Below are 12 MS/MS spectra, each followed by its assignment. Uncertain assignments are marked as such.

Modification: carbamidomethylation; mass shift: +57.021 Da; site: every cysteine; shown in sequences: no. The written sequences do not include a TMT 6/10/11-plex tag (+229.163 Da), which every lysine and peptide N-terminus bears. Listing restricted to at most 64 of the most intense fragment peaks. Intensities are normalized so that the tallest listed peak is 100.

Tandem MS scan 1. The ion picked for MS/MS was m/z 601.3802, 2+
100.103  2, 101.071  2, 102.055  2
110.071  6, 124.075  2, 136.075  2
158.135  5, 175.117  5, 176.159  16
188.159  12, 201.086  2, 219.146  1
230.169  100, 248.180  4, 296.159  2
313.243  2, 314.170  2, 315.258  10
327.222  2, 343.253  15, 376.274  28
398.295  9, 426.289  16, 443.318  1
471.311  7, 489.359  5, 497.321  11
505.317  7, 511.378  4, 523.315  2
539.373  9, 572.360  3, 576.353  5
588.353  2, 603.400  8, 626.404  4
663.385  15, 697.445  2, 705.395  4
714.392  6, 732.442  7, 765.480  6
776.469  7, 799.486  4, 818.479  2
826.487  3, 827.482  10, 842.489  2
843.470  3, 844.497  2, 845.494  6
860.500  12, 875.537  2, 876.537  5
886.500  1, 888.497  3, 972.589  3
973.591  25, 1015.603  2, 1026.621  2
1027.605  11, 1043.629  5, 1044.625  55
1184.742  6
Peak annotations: none
Peptide call: no confident match
Measured neutral mass: 1200.746 Da

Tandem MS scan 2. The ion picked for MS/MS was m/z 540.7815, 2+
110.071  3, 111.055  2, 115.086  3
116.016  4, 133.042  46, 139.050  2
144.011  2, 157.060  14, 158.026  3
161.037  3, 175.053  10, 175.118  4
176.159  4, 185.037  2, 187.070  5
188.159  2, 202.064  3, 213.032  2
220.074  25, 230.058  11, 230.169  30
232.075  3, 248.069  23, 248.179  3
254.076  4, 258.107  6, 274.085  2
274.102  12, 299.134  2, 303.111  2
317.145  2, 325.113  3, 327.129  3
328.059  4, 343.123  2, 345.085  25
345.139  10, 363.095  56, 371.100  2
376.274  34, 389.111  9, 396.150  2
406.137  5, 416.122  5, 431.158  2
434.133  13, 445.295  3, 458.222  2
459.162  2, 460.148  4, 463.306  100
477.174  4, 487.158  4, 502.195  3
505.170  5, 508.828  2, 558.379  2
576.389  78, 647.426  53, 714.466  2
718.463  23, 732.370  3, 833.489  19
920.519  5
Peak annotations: none
Peptide call: unassigned
Measured neutral mass: 1079.548 Da

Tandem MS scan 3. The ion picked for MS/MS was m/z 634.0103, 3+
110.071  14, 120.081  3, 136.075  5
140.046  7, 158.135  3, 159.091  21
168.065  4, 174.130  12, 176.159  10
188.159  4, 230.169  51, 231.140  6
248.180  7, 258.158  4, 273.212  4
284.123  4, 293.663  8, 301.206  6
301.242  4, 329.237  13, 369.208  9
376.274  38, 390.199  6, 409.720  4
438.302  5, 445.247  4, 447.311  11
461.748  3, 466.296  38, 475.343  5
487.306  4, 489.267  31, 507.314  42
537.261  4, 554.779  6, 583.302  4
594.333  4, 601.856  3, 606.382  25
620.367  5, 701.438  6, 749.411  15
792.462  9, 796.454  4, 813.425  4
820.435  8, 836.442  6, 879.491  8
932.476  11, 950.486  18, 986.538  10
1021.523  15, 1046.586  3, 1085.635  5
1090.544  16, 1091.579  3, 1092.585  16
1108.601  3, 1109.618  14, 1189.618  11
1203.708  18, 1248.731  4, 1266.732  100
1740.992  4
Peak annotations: 110.071 immonium H, 159.091 immonium W, 230.169 intact tag, 284.123 int. PGE, 301.242 a1+, 329.237 b1+, 376.274 y1+, 409.720 b6-H2O++, 438.302 a2+, 466.296 b2+, 507.314 y2+, 554.779 b9++, 606.382 y3+, 620.367 b4+, 749.411 b5+, 792.462 y4+, 836.442 b6+, 879.491 y5+, 932.476 b7-H2O+, 950.486 b7+, 1021.523 b8+, 1090.544 b9-H2O+
Peptide call: VHPGESNASWVMK
Estimated confidence: very strong, 99%
Molecular formula: C79[13C]8H136N20[15N]2O23S
Mass error: +0.6 ppm
Cleavages seen: 11 of 12
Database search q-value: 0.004
Measured neutral mass: 1899.009 Da

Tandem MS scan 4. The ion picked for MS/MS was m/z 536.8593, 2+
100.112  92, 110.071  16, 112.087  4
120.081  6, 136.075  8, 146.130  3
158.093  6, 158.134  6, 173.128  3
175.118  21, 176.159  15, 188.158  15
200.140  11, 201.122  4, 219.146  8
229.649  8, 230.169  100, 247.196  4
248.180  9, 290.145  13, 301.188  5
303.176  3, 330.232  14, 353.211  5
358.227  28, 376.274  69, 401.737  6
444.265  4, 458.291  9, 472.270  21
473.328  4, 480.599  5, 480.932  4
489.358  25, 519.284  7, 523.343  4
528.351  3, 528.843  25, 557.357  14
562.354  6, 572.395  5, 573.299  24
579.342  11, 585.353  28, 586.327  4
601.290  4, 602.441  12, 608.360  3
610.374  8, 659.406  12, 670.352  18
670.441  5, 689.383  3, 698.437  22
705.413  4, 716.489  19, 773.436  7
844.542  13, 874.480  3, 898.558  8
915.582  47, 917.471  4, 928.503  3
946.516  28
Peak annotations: none
Peptide call: unassigned
Measured neutral mass: 1071.704 Da

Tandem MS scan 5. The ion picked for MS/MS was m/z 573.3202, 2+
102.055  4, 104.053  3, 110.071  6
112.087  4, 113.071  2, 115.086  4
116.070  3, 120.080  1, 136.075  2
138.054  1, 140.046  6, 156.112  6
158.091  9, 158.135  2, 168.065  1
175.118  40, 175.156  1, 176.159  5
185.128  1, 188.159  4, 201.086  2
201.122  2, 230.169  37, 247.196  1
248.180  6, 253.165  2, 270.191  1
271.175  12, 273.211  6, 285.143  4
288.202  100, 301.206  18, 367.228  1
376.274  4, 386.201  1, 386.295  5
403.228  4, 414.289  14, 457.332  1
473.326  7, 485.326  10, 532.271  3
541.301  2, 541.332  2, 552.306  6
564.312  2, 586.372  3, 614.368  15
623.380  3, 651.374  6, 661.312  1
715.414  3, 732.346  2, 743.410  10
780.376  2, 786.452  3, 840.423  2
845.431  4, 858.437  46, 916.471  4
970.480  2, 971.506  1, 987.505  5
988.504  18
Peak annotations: 102.055 immonium E, 112.087 immonium R-NH3, 158.091 y1-NH3+, 175.118 y1+, 201.086 int. AE, 230.169 intact tag, 270.191 y2-H2O+, 271.175 y2-NH3+, 273.211 a1+, 288.202 y2+, 301.206 b1+, 386.201 y3-NH3+, 403.228 y3+, 532.271 y4+, 564.312 p-H2O++, 586.372 a4+, 614.368 b4+, 715.414 a5+, 743.410 b5+, 840.423 b6-H2O+, 845.431 y7+, 858.437 b6+
Peptide call: AAELEDLR
Estimated confidence: weak, 55%
Next best: AALEEDLR - very weak, 15%
Measured neutral mass: 1144.626 Da

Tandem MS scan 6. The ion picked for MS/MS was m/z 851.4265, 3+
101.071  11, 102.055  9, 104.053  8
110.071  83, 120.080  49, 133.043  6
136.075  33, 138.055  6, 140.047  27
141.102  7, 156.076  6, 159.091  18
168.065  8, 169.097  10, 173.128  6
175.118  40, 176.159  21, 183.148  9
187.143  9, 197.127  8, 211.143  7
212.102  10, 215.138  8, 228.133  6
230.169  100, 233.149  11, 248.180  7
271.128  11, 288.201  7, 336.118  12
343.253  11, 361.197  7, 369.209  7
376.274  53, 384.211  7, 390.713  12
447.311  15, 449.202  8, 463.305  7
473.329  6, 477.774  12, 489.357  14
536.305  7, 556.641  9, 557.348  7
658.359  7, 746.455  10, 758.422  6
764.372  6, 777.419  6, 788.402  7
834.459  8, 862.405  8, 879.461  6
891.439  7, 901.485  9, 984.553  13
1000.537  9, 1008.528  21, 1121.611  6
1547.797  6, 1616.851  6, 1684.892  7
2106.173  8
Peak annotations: none
Peptide call: unknown
Measured neutral mass: 2551.258 Da

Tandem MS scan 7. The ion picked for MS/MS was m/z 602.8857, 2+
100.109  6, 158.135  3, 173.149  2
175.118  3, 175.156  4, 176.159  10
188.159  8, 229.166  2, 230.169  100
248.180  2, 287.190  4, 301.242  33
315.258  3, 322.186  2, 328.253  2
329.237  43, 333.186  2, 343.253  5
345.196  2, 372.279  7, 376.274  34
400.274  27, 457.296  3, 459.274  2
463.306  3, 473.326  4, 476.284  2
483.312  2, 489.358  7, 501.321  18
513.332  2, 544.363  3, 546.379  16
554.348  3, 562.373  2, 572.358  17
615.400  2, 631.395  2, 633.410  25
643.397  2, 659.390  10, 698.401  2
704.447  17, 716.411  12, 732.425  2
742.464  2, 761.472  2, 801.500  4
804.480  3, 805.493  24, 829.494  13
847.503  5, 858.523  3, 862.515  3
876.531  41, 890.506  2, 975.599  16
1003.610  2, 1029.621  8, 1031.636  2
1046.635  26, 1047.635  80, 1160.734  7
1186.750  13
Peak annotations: 230.169 intact tag, 315.258 a1+, 343.253 b1+, 376.274 y1+, 463.306 y2+, 544.363 a3+, 554.348 b3-H2O+, 562.373 y3+, 572.358 b3+, 615.400 y4-H2O+, 633.410 y4+, 643.397 b4+, 742.464 b5+, 761.472 y5+, 801.500 a6+, 829.494 b6+, 862.515 y6+
Peptide call: ITQAVSK
Estimated confidence: strong, 90%
Molecular formula: C48[13C]8H99N11[15N]2O15
Mass error: -2.0 ppm
Cleavages seen: 6 of 6
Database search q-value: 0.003
Measured neutral mass: 1203.757 Da

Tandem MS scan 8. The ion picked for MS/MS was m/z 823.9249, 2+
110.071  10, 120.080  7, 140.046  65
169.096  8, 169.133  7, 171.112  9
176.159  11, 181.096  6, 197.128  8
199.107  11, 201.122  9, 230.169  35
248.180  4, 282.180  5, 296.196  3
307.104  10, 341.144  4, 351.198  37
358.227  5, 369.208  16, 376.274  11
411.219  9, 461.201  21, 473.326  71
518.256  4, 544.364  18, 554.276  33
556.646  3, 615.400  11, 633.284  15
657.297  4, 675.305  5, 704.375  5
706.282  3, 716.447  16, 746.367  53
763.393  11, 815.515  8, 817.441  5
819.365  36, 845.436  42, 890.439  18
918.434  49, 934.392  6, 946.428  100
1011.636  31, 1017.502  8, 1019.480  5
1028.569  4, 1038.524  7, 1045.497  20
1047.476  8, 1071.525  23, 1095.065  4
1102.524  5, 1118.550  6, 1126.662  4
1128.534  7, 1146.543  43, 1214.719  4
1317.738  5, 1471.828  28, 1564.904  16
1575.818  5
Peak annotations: none
Peptide call: unknown
Measured neutral mass: 1645.835 Da

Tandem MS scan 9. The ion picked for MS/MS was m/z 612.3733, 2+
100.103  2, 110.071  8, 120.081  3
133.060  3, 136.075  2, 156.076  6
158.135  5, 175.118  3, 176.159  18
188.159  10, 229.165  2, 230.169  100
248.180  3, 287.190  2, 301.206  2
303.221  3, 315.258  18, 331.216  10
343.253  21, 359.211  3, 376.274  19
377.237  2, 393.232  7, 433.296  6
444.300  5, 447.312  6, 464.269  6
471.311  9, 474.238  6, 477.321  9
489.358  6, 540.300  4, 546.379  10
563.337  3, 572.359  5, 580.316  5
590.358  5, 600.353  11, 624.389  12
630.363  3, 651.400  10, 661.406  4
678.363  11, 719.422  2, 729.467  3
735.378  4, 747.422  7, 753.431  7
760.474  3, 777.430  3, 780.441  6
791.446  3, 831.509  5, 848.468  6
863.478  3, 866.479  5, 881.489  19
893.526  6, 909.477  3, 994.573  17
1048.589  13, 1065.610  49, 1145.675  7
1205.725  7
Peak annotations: 136.075 immonium Y, 230.169 intact tag, 301.206 b1+, 376.274 y1+, 464.269 b2+, 489.358 y2+, 563.337 b3+, 661.406 y4+, 735.378 b5+, 760.474 y5+, 848.468 b6+
Peptide call: AYVGDLK
Estimated confidence: very weak, 30%
Next best: AYVDGLK - very weak, 10%
Measured neutral mass: 1222.732 Da

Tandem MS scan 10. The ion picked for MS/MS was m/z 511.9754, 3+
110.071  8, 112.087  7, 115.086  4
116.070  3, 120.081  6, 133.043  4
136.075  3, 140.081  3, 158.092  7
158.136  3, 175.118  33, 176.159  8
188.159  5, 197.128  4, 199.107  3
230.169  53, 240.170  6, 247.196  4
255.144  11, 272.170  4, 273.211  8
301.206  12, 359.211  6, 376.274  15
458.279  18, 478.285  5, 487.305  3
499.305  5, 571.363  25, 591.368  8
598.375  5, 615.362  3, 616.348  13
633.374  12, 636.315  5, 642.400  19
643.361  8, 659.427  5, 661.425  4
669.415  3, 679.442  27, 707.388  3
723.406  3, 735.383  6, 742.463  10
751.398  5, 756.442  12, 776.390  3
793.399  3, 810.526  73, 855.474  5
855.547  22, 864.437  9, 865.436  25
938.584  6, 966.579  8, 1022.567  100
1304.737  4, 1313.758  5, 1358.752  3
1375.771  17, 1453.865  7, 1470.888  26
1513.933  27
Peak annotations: 112.087 immonium R-NH3, 120.081 immonium F, 158.092 y1-NH3+, 175.118 y1+, 230.169 intact tag, 273.211 a1+, 301.206 b1+, 499.305 b3+, 598.375 b4+, 669.415 b5+, 679.442 y3+, 855.474 b7+
Peptide call: APTVAADFKR
Estimated confidence: moderate, 80%
Measured neutral mass: 1532.904 Da

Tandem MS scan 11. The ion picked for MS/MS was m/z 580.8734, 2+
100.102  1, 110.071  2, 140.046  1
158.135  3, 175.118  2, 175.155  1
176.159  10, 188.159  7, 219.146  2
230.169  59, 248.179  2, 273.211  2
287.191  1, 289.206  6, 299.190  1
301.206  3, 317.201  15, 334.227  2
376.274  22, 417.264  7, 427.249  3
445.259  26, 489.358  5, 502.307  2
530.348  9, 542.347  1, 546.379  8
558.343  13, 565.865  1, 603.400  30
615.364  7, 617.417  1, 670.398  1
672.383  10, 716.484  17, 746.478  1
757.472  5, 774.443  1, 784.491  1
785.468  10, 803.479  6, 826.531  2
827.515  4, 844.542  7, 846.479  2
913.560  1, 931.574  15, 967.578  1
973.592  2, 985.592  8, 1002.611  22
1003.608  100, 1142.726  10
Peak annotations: 230.169 intact tag, 289.206 a1+, 317.201 b1+, 376.274 y1+, 417.264 a2+, 427.249 b2-H2O+, 445.259 b2+, 489.358 y2+, 530.348 a3+, 546.379 y3+, 558.343 b3+, 603.400 y4+, 615.364 b4+, 672.383 b5+, 716.484 y5+, 757.472 a6+, 785.468 b6+, 827.515 y6-NH3+, 844.542 y6+
Peptide call: SQLGGLK
Estimated confidence: strong, 95%
Molecular formula: C46[13C]8H95N11[15N]2O14
Mass error: -0.7 ppm
Cleavages seen: 6 of 6
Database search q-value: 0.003
Measured neutral mass: 1159.732 Da

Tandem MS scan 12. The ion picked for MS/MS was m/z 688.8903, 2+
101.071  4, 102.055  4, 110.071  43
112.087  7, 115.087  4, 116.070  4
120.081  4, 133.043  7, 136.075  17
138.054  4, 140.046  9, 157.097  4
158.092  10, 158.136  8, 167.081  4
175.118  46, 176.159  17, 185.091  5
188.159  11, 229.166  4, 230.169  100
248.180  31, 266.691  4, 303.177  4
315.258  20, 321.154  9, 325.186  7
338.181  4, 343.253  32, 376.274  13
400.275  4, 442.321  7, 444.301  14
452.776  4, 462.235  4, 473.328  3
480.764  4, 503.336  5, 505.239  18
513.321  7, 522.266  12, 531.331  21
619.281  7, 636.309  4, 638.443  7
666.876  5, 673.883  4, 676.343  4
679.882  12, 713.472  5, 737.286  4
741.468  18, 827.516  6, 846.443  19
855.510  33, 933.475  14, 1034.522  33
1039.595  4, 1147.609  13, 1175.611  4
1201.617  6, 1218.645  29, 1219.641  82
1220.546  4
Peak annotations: 112.087 immonium R-NH3, 136.075 immonium Y, 157.097 int. SP-CO, 158.092 y1-NH3+, 167.081 int. SP-H2O, 175.118 y1+, 185.091 int. SP, 230.169 intact tag, 315.258 a1+, 321.154 y2-NH3+, 325.186 int. PLN, 338.181 y2+, 343.253 b1+, 444.301 b2+, 503.336 a3+, 505.239 y4-NH3+, 513.321 b3-H2O+, 522.266 y4+, 531.331 b3+, 619.281 y5-NH3+, 636.309 y5+, 679.882 p-H2O++, 713.472 a5+, 741.468 b5+, 827.516 a6+, 846.443 y7+, 855.510 b6+, 933.475 y8+, 1034.522 y9+, 1039.595 b8+
Peptide call: LTSPLNPSYR
Estimated confidence: strong, 95%
Molecular formula: C59[13C]4H102N15[15N]O18
Mass error: -0.2 ppm
Cleavages seen: 7 of 9
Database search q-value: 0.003
Measured neutral mass: 1375.766 Da

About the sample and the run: Organism: Nematostella vectensis. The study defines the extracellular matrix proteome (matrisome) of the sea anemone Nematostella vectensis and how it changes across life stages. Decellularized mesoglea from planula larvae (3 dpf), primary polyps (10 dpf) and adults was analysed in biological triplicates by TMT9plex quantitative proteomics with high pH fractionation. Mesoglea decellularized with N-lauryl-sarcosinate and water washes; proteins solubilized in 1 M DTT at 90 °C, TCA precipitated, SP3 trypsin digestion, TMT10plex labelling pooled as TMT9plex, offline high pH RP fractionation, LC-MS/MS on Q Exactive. Digestion of the proteins employed trypsin. The data come from Q Exactive.